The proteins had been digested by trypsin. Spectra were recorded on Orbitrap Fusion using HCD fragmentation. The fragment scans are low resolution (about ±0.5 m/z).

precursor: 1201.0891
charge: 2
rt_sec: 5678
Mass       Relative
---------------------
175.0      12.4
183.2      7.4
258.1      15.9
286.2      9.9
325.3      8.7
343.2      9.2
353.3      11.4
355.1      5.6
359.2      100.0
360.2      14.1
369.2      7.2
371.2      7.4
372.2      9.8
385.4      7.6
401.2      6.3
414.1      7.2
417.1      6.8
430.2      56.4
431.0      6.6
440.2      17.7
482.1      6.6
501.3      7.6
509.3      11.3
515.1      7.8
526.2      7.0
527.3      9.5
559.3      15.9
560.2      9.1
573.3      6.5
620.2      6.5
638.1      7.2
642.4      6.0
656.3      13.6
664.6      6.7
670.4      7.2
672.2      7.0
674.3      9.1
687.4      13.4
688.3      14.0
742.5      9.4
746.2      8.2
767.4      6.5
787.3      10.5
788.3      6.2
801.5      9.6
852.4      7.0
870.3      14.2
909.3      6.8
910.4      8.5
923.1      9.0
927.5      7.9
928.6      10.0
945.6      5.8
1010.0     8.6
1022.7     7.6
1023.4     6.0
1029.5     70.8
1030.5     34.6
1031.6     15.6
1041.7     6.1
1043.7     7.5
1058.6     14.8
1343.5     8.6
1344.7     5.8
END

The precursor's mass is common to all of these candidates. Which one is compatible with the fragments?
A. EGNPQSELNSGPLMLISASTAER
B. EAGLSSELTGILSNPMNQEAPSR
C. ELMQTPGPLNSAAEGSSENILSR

Option: B; peptide: EAGLSSELTGILSNPMNQEAPSR. Matches (b and y ions) = 3 for A, 16 for B and 1 for C.

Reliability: 99%
Identified fragments: 175.0: y1; 183.2: b2-H2O; 258.1: b3; 343.2: a4; 353.3: b4-H2O; 359.2: y3; 360.2: y3 M+1; 371.2: b4; 430.2: y4; 431.0: y4 M+1; 440.2: b5-H2O; 527.3: b6-H2O; 559.3: y5; 656.3: b7-H2O; 670.4: y6-NH3; 674.3: b7; 687.4: y6; 787.3: b8; 788.3: b8 M+1; 801.5: y7; 870.3: b9-H2O; 927.5: b10-H2O; 945.6: b10; 1029.5: y9; 1030.5: y9 M+1; 1058.6: b11; 1343.5: y12